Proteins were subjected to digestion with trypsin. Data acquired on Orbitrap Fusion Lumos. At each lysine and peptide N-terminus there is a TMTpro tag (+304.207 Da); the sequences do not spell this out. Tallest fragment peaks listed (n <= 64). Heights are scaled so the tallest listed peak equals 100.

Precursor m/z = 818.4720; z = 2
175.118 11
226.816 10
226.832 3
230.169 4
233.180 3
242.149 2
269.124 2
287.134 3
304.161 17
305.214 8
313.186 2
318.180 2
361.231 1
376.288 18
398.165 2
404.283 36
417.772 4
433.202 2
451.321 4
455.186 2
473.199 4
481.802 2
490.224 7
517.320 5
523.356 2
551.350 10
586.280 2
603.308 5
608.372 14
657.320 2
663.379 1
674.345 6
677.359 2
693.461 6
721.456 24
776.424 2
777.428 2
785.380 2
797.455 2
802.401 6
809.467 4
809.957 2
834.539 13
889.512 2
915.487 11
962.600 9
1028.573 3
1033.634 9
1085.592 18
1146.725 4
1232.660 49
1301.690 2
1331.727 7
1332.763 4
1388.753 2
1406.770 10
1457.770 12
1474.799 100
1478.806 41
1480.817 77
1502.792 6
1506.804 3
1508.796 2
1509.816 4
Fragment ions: y1 at 175.12, y2 at 304.16, y3 at 433.20, y4 at 490.22, y5 at 603.31, y6 at 674.35, y7 at 802.40, y8 at 915.49, y9 at 1028.57, y10 at 1085.59, y11 at 1232.66, b1 at 404.28, b2 at 551.35, b3 at 608.37, b4 at 721.46, b5 at 834.54, b6 at 962.60, b7 at 1033.63, b8 at 1146.73, y2-NH3 at 287.13, y4-NH3 at 473.20, y5-NH3 at 586.28, y6-NH3 at 657.32, y7-NH3 at 785.38, a1 at 376.29, a2 at 523.36, a4 at 693.46, precursor-H2O++ at 809.47, precursor-NH3++ at 809.96, int(LQ) at 242.15, int(LQA) at 313.19, int(FGI) at 318.18, tag ion at 305.21
Candidates, best first:
  VFGILQALGEER (confident, 99%)
PTMs: only the fixed ones | Monoisotopic mass: 1634.9316 Da | Intensity explained: 49% | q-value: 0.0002 | Precursor neutral mass: 1634.929 Da | Order taken from the database: none